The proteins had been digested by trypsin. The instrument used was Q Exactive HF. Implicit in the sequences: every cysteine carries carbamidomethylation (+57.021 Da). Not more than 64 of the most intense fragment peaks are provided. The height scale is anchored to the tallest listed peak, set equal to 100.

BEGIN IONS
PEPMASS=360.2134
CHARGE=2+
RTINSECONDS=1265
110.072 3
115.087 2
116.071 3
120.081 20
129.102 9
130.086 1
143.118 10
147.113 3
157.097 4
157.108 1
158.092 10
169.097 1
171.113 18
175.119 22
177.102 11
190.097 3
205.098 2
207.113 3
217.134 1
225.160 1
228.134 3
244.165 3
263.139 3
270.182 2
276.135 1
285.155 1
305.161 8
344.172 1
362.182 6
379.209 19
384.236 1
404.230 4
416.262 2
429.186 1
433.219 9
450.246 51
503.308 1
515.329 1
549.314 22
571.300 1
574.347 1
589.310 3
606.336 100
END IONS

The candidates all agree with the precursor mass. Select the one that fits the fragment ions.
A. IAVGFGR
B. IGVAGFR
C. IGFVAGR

B
Matching b and y ions: 3 for A, 7 for B and 4 for C.

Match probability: 99%
Peak labels:
120.08 imm F
129.10 internal GV-CO
143.12 a(2)
157.10 internal GV
157.11 y(1)-H2O
158.09 y(1)-NH3
171.11 b(2)
175.12 y(1)
177.10 internal GF-CO
205.10 internal GF
228.13 internal GVA
270.18 b(3)
276.14 internal AGF
285.16 internal GVAG
305.16 y(2)-NH3
362.18 y(3)-NH3
379.21 y(3)
433.22 y(4)-NH3
450.25 y(4)
549.31 y(5)
589.31 y(6)-NH3
606.34 y(6)